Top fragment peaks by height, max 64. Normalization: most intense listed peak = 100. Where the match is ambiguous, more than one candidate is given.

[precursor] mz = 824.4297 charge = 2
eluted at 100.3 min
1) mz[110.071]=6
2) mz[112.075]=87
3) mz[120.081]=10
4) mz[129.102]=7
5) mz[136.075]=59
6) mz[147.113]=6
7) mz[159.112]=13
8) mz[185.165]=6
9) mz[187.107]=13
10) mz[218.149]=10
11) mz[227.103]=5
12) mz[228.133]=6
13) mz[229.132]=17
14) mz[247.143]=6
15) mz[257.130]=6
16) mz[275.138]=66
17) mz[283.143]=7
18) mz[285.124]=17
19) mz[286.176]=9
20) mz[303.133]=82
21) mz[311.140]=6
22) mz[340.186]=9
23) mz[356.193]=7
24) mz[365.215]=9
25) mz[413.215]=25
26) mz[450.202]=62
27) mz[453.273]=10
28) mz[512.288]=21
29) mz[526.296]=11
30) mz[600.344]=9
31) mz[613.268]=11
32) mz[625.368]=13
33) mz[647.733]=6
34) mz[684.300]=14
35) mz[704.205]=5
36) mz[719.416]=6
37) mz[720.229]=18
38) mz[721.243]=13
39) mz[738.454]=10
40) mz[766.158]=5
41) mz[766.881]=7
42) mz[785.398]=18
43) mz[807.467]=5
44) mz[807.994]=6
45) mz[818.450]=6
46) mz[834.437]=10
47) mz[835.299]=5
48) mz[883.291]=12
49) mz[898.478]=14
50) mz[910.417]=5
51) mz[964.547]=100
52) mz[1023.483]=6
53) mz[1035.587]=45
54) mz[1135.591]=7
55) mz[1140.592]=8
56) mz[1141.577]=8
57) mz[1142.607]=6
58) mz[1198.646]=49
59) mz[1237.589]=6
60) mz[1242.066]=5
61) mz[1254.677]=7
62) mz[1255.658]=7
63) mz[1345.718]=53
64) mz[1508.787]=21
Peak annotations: {"y1 +K": 147.113, "y2 +A": 218.149, "y3 +F": 365.215, "y4 +F": 512.288, "y5 +L": 625.368, "y6 +L": 738.454, "y8 +PE": 964.547, "y9 +A": 1035.587, "y10 +Y": 1198.646, "y11 +F": 1345.718, "y12 +Y": 1508.787, "b2 +(ac)-PY": 303.133, "b3 +F": 450.202, "b4 +Y": 613.268, "b5 +A": 684.300, "b8 +PEL": 1023.483, "y1-H2O": 129.102, "b2-H2O": 285.124, "a1": 112.075, "a2": 275.138, "int. PE": 227.103, "int. YF-CO": 283.143, "int. YF": 311.140, "int. PEL": 340.186, "int. PELL": 453.273, "imm. F": 120.081, "imm. Y": 136.075}
Putative peptide: (ac)-PYFYAPELLFFAK 99%
Calculated monoisotopic mass: 1646.8385 Da
Precursor error: +3.9 ppm
Cleavages seen: 11 of 12
Taxon: Homo sapiens

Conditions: The sample was prepared from Homo sapiens. Fragmentation was done with HCD.